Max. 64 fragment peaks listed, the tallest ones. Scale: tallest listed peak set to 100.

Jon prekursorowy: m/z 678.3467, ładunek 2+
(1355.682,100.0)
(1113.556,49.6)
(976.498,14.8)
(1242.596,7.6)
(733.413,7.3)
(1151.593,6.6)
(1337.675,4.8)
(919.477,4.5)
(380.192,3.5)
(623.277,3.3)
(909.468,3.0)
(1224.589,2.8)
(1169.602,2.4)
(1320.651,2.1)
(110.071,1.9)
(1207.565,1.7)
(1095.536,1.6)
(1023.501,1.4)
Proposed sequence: IEHGGEPFRKW
Confidence: 99%
PTMs: none; Elemental formula: C63H90N18O16; Bonds covered: 7 of 10; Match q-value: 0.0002; Source protein: Zinc finger protein 786 (ZNF786, Q8N393); Residues: 61-71; Species: Homo sapiens; Precursor neutral mass: 1354.679 Da
Annotation: 733.413 y5; 919.477 y7; 976.498 y8; 1113.556 y9; 1242.596 y10; 380.192 b3; 623.277 b6; 1023.501 b9; 1151.593 b10; 1095.536 y9-H2O; 1224.589 y10-H2O; 1355.682 precursor; 110.071 immonium H

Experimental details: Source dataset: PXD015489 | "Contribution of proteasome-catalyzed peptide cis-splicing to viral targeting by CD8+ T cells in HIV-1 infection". The sample was taken from Homo sapiens. The sample: strain: C8166; material: T cell line cells; treatment: uninfected; extract: HLA class I-bound peptides (W6/32 immunoprecipitation). Digestion: none; peptides measured without protease treatment. These spectra were measured on Orbitrap Fusion Lumos.